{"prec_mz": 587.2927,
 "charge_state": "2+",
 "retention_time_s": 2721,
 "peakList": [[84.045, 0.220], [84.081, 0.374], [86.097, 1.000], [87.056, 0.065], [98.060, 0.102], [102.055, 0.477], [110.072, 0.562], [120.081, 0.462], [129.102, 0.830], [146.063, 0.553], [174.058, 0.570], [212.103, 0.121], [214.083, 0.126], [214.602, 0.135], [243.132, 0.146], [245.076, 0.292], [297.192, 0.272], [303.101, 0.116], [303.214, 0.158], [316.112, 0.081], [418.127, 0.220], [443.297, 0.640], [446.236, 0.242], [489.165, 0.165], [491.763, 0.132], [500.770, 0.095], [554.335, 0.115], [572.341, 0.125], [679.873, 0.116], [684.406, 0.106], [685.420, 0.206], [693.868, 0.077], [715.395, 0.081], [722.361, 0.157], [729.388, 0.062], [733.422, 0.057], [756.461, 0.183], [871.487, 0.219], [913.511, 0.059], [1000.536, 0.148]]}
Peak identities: 443.297 y4 | 572.341 y5 +E | 685.420 y6 +L | 756.461 y7 +A | 871.487 y8 +D | 1000.536 y9 +E | 500.770 y9^2+ | 174.058 b1 +[Acetyl]-M | 303.101 b2 +E | 418.127 b3 +D | 489.165 b4 +A | 129.102 y1-H2O | 554.335 y5-H2O | 491.763 y9-H2O^2+ | 146.063 a1 | 243.132 int(LE) | 245.076 int(ED) | 297.192 int(PAK) | 316.112 int(EDA) | 84.045 imm. E-H2O | 84.081 imm. K-NH3 | 86.097 imm. L/I | 102.055 imm. E
Putative peptide: [Acetyl]-MEDALEPAKK (99%)
PTMs: acetylation on the N-terminus; Molecular formula: C50H84N12O18S; Calculated mass: 1172.5747 Da; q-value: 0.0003; Precursor neutral mass: 1172.571 Da

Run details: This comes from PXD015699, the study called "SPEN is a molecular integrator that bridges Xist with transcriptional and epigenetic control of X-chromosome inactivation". Sample from Mus musculus. enzyme=trypsin. Data were collected with HCD fragmentation on Q Exactive HF-X.